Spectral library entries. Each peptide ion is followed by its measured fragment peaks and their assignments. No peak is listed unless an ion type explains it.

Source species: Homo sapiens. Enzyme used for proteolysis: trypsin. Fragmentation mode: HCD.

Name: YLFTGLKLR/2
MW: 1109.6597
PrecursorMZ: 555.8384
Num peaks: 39
120.081 18 Imm-F
136.076 68 Imm-Y
158.092 2 y1-NH3
175.119 17 y1
221.129 8 FT-CO internal
231.114 2 FT-H2O internal
233.165 6 LF-CO internal
242.188 1 LK internal
249.124 5 FT internal
249.160 100 a2
261.161 3 LF internal
277.155 30 b2
288.136 3 FTG-H2O internal
288.204 7 y2
293.706 3 y5++
306.147 1 FTG internal
335.226 2 y6-H2O++
344.231 7 y6++
399.273 2 y3-NH3
400.256 1 TGLK internal
408.758 4 y7-H2O++
412.293 1 GLKL internal
416.300 11 y3
417.765 11 y7++
419.230 1 LFTG internal
424.225 2 b3
465.305 2 y8-H2O++
474.307 4 y8++
529.384 8 y4
547.328 1 prec-NH3++
569.379 3 y5-NH3
586.405 48 y5
669.444 3 y6-H2O
670.429 4 y6-NH3
687.453 63 y6
816.512 9 y7-H2O
817.500 8 y7-NH3
834.522 92 y7
947.606 7 y8
Est. probability: 0.99